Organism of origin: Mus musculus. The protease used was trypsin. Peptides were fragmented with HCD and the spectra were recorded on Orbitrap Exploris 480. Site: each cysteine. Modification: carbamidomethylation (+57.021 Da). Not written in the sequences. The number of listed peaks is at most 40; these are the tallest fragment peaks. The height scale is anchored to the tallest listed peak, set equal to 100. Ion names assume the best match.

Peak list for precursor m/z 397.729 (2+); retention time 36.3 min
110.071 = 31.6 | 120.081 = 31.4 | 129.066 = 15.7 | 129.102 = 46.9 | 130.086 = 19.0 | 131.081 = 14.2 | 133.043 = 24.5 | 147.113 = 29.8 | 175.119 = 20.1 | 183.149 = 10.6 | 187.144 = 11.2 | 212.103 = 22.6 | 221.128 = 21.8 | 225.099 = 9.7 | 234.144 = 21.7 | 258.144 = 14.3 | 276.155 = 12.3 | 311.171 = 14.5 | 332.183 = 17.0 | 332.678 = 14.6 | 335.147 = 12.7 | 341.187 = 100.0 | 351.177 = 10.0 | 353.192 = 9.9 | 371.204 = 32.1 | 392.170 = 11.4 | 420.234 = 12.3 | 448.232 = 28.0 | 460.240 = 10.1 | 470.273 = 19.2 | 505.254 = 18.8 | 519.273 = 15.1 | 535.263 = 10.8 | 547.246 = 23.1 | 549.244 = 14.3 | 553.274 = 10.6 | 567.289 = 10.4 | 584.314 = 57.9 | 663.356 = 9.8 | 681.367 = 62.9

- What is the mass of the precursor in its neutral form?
  Using (m/z − 1.00728) × 2, the mass is 793.443 Da.

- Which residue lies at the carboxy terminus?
  Lysine [K].

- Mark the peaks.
  147.113 is y1 +K; 234.144 is y2 +S; 371.204 is y3 +H; 470.273 is y4 +V; 584.314 is y5 +N; 681.367 is y6 +P; 341.187 is y6^2; 129.102 is y1-H2O; 130.086 is y1-NH3; 353.192 is y3-H2O; 567.289 is y5-NH3; 663.356 is y6-H2O; 332.183 is y6-H2O^2; 332.678 is y6-NH3^2; 183.149 is a2; 212.103 is internal PN; 225.099 is internal HS; 311.171 is internal PNV; 351.177 is internal NVH; 448.232 is internal PNVH; 535.263 is internal PNVHS; 110.071 is Imm-H

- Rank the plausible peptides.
  LPNVHSK
Certainty: 0.99

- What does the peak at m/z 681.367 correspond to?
  The peak at m/z 681.367 belongs to y6, i.e. the last 6 residues (PNVHSK), charge 1+.

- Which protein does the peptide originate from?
  Aminoacyl tRNA synthase complex-interacting multifunctional protein 2 (Aimp2, Q8R010), residues 27 to 33.

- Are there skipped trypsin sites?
  No, none.

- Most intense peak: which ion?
  m/z 341.187 corresponds to y6^2, i.e. the last 6 residues (PNVHSK), charge 2+.